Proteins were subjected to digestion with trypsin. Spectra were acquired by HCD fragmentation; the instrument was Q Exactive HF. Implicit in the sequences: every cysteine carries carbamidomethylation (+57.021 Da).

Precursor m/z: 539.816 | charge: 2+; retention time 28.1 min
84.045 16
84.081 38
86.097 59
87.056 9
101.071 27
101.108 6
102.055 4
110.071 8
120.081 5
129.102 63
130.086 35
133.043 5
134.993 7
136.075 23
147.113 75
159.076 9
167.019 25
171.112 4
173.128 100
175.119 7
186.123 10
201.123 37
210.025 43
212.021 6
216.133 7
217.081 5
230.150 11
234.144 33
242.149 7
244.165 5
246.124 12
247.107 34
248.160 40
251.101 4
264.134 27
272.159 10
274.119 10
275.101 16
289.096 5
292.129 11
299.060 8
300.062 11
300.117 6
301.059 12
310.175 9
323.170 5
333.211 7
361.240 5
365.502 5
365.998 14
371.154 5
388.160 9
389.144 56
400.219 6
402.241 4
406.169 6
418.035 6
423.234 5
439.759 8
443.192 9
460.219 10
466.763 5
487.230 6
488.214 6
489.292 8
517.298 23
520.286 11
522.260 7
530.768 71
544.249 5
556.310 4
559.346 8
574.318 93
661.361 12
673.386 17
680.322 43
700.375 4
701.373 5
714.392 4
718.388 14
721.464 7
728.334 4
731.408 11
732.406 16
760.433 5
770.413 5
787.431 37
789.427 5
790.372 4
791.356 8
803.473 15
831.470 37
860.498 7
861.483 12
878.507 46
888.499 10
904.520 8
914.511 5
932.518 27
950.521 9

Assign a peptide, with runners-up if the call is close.
  TVYRPTLTK - 99%

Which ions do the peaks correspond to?
y1 147.113, y2 248.160, y3 361.240, y5 559.346, y7 878.507, y7(2+) 439.759, y8(2+) 489.292, b2 201.123, b4 520.286, b6 718.388, b7 831.470, b8 932.518, b8(2+) 466.763, y1-H2O 129.102, y1-NH3 130.086, y2-H2O 230.150, y7-H2O 860.498, y7-NH3 861.483, b6-H2O 700.375, b8-H2O 914.511, a2 173.128, a7 803.473, a8 904.520, imm K-NH3 84.081, imm L/I 86.097, imm K 101.108, imm Y 136.075